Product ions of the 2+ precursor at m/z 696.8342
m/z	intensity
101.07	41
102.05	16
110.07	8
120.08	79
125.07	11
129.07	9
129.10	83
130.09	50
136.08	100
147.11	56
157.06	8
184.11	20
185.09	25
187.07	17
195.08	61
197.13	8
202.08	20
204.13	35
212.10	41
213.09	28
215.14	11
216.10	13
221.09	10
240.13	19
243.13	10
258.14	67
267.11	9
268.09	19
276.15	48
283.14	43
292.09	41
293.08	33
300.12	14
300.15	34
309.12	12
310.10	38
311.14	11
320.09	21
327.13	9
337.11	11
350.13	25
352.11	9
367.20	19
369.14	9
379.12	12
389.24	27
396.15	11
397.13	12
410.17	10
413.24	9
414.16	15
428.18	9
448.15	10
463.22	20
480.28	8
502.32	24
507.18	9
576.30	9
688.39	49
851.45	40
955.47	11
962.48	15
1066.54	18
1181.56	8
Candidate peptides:
1) NPDSQYGELIEK	99%
Chemical formula: C60H93N15O23
Calculated mass: 1391.6569 Da
Bonds covered: 9 of 11
Neutral mass: 1391.654 Da
Identified fragments:
147.11,y1 +K
276.15,y2 +E
389.24,y3 +I
502.32,y4 +L
688.39,y6 +GE
851.45,y7 +Y
1066.54,y9 +SQ
1181.56,y10 +D
212.10,b2 +NP
327.13,b3 +D
414.16,b4 +S
129.10,y1-18
130.09,y1-17
258.14,y2-18
962.48,y8-17
195.08,b2-17
309.12,b3-18
310.10,b3-17
396.15,b4-18
397.13,b4-17
184.11,a2
185.09,PD-28 internal
187.07,GE internal
213.09,PD internal
215.14,EL-28 internal
216.10,SQ internal
221.09,YG internal
243.13,EL internal
300.12,PDS internal
300.15,GEL internal
350.13,YGE internal
413.24,GELI internal
428.18,PDSQ internal
463.22,YGEL internal
101.07,immonium Q
102.05,immonium E
136.08,immonium Y

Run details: Source species: Equus caballus. Experimental condition: material: synovial fluid; extract: ProteoMiner depleted. Enzyme: trypsin. Data acquired on Q Exactive.